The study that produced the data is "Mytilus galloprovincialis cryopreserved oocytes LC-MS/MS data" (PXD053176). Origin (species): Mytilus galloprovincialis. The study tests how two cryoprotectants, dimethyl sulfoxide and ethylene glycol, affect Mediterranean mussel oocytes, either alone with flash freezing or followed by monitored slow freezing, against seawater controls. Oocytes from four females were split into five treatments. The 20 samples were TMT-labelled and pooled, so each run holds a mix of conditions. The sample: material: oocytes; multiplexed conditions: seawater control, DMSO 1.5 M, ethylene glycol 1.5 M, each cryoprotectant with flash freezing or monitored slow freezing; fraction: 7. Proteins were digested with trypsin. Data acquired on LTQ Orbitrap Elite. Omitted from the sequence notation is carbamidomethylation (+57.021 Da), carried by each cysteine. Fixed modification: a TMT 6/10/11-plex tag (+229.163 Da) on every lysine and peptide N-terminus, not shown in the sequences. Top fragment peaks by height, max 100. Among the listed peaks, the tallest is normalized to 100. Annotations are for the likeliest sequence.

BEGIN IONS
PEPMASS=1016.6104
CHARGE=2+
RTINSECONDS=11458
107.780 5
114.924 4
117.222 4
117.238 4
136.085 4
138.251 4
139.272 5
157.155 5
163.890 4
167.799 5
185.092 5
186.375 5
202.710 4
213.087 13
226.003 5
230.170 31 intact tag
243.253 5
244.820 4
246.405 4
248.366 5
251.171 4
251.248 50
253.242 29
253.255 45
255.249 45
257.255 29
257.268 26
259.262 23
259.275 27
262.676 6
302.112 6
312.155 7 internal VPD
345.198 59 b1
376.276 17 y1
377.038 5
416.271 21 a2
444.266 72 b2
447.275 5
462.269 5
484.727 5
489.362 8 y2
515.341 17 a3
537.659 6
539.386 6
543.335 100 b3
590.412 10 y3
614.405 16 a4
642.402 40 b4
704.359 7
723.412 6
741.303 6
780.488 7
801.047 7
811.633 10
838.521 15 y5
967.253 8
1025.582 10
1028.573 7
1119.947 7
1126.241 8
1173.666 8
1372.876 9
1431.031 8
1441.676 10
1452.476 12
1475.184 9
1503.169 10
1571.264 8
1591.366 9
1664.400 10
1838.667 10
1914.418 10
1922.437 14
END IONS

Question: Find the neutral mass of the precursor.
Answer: (m/z − 1.00728) × 2 = 2031.206 Da.

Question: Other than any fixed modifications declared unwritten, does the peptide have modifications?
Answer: Negative.

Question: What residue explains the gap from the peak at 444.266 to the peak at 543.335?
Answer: The residue matching the gap of 99.069 is valine (V), residue mass 99.068.

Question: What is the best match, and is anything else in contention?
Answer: DVVVPDVAGIFTTLK
Conf.: very strong

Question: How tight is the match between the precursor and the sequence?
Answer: A theoretical m/z of 1016.6084 puts the error at +2.0 ppm.

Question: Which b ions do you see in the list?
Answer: b1, b2, b3 and b4.